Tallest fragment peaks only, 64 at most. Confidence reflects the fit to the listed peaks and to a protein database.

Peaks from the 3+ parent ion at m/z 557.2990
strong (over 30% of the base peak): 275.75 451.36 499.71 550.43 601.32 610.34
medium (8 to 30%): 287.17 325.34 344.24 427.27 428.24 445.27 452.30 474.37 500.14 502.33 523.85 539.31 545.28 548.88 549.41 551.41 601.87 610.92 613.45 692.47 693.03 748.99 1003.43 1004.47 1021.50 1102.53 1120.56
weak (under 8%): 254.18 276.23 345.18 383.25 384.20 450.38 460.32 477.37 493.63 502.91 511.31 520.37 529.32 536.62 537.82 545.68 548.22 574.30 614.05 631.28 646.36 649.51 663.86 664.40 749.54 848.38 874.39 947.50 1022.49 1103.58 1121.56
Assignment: [+42.0106]-MLGTEGGEGFVVK[+304.2071]
P(correct): 99%
PTMs: acetylation on the N-terminus and a TMTpro tag on K13; Bond coverage: 10 of 12; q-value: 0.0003; From protein: Heterogeneous nuclear ribonucleoprotein H (HNRNPH1, P31943); Protein positions: 2-14; Taxon: Homo sapiens; Observed mass: 1668.875 Da
Peak labels:
275.75 → y2++
287.17 → b2
325.34 → y3++
344.24 → b3
427.27 → b4-H2O
445.27 → b4
451.36 → y1
452.30 → y1 M+1
502.33 → b10-H2O++
520.37 → y7++
548.88 → y8++
550.43 → y2
551.41 → y2 M+1
574.30 → b5
601.32 → b12-H2O++
610.34 → b12++
613.45 → y9++
631.28 → b6
649.51 → y3
663.86 → y10++
692.47 → y11++
748.99 → y12++
874.39 → b9
1003.43 → b10-H2O
1004.47 → b10-H2O M+1
1021.50 → b10
1022.49 → b10 M+1
1102.53 → b11-H2O
1103.58 → b11-H2O M+1
1120.56 → b11
1121.56 → b11 M+1

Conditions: Sample source (organism): Homo sapiens. The study examines changes in RNA-binding proteins in malignant pleural mesothelioma using orthogonal organic phase separation (OOPS). Interfaces (RNA-bound proteins) and inputs (total proteome) of three patient-derived mesothelioma cell lines and healthy primary control cells grown under standard conditions were TMT-multiplexed and analysed, with each deposited result covering all cell lines. Sample conditions: material: cultured cells; extract: OOPS interface (RNA-bound proteins); mixed conditions: mesothelioma patient-derived cell lines 7T, 8T, 13T and healthy primary control cells. The digestion used trypsin. Spectra were acquired by CID fragmentation; the instrument was Orbitrap Fusion Lumos. Fragments were measured at unit resolution, so match them within 0.5 m/z.